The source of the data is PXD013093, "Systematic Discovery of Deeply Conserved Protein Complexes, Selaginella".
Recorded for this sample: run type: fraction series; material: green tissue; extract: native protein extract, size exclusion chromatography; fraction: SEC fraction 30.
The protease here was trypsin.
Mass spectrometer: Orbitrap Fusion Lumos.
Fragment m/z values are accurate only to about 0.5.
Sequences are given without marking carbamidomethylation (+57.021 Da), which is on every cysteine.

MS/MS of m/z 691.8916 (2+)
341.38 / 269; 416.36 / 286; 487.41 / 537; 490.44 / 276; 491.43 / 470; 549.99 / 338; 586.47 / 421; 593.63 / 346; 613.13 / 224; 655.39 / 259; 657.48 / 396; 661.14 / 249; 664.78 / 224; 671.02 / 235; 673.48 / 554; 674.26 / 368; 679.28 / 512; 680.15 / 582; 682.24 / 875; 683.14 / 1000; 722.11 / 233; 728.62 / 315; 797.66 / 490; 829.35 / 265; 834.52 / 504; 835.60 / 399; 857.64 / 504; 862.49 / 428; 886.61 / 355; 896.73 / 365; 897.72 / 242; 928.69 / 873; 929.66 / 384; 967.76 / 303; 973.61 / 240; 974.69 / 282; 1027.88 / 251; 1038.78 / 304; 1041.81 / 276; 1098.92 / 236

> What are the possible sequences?
VGQAVAEAAVAAGLR
How sure: 99%
Close rivals: none close

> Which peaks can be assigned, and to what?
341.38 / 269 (unassigned); 416.36 / 286 (y4); 487.41 / 537 (y5); 490.44 / 276 (unassigned); 491.43 / 470 (unassigned); 549.99 / 338 (y12^2+); 586.47 / 421 (y6); 593.63 / 346 (unassigned); 613.13 / 224 (unassigned); 655.39 / 259 (b7); 657.48 / 396 (y7); 661.14 / 249 (unassigned); 664.78 / 224 (unassigned); 671.02 / 235 (unassigned); 673.48 / 554 (unassigned); 674.26 / 368 (unassigned); 679.28 / 512 (unassigned); 680.15 / 582 (unassigned); 682.24 / 875 (unassigned); 683.14 / 1000 (p-H2O^2+); 722.11 / 233 (unassigned); 728.62 / 315 (y8); 797.66 / 490 (b9); 829.35 / 265 (unassigned); 834.52 / 504 (unassigned); 835.60 / 399 (unassigned); 857.64 / 504 (y9); 862.49 / 428 (unassigned); 886.61 / 355 (unassigned); 896.73 / 365 (b10); 897.72 / 242 (b10 iso1); 928.69 / 873 (y10); 929.66 / 384 (y10 iso1); 967.76 / 303 (b11); 973.61 / 240 (unassigned); 974.69 / 282 (unassigned); 1027.88 / 251 (y11); 1038.78 / 304 (b12); 1041.81 / 276 (unassigned); 1098.92 / 236 (y12)

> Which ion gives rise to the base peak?
The m/z 683.14 peak is p-H2O^2+, meaning the whole peptide after loss of water.

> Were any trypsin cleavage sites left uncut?
The peptide contains none.

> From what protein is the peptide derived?
4-hydroxy-tetrahydrodipicolinate reductase (SELMODRAFT_168311, D8R6G2), residues 25 to 39 (other genes whose proteins hold it: 1).